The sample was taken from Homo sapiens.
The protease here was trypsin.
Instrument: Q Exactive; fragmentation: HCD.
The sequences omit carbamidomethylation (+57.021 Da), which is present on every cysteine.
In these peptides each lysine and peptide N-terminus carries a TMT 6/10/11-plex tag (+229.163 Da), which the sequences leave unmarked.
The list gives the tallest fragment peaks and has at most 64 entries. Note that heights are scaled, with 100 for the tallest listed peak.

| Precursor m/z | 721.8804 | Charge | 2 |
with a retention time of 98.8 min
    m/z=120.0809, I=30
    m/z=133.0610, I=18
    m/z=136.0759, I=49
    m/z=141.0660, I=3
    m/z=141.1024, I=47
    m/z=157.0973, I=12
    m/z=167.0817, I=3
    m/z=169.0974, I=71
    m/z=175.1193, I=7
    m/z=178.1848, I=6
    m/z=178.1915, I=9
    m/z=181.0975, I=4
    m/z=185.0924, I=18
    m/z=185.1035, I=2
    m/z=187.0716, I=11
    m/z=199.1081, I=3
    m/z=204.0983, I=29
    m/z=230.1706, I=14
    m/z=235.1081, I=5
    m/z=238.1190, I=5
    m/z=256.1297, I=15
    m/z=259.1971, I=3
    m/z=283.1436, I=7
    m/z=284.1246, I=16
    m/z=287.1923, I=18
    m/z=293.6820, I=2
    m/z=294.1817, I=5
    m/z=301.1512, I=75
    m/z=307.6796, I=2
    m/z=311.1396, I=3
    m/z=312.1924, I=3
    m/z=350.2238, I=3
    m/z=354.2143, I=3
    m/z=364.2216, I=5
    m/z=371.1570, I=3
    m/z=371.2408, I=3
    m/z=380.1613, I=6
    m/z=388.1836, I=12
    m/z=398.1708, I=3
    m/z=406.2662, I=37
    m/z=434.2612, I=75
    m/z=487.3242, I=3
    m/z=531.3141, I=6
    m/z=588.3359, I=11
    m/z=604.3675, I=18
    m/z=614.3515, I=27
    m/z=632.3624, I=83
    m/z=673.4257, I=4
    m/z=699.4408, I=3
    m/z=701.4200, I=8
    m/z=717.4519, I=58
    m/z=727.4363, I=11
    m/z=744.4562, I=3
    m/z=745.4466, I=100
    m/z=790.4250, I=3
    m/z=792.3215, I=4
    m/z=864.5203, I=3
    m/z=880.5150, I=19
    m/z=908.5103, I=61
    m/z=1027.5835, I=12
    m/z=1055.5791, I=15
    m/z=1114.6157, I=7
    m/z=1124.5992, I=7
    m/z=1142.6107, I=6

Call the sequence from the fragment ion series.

Charge 2+ and m/z 721.8804 put the neutral mass of the precursor at 1441.746 Da.

y ladder from the C-terminus, baseline water + proton = 19.018:
y1 133.0610: +114.0432 = N
y2 204.0983: +71.0373 = A
y3 301.1512: +97.0529 = P
y4 388.1836: +87.0324 = S
Difference between MH+ and the last y ion: 1054.57 = a stretch that the mass alone does not identify

b fragments, read from the N-terminus, starting with one proton (1.007):
b1 287.1923: +286.1850 = G with the terminal +229.16
b2 434.2612: +147.0689 = F
b3 531.3141: +97.0529 = P
b4 632.3624: +101.0483 = T
b5 745.4466: +113.0842 = L/I
b6 908.5103: +163.0637 = Y
b7 1055.5791: +147.0688 = F
b8 1142.6107: +87.0316 = S
The last b ion falls 282.13 short of MH+ minus water, which corresponds to a stretch that the mass alone does not identify

Sequence matched: GFPTIYFSPAN (theoretical mass 1441.744 Da). Caveat: nothing in these steps tells L from I.

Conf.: firm, 99%
Peak labels: y(1) 133.0610 | y(2) 204.0983 | y(3) 301.1512 | y(4) 388.1836 | b(1) 287.1923 | b(2) 434.2612 | b(3) 531.3141 | b(4) 632.3624 | b(5) 745.4466 | b(6) 908.5103 | b(7) 1055.5791 | b(8) 1142.6107 | y(2)-NH3 187.0716 | y(3)-NH3 284.1246 | y(4)-NH3 371.1570 | b(4)-H2O 614.3515 | b(5)-H2O 727.4363 | b(8)-H2O 1124.5992 | a(1) 259.1971 | a(2) 406.2662 | a(4) 604.3675 | a(5) 717.4519 | a(6) 880.5150 | a(7) 1027.5835 | a(8) 1114.6157 | int(PA-CO) 141.1024 | int(SP-CO) 157.0973 | int(SP-H2O) 167.0817 | int(PA) 169.0974 | int(PT-H2O) 181.0975 | int(SP) 185.0924 | int(PT) 199.1081 | int(FS) 235.1081 | int(SPA-H2O) 238.1190 | int(SPA) 256.1297 | int(YF-CO) 283.1436 | int(PTI-H2O) 294.1817 | int(YF) 311.1396 | int(PTI) 312.1924 | int(YFS-H2O) 380.1613 | int(YFS) 398.1708 | Imm-F 120.0809 | Imm-Y 136.0759 | whole tag 230.1706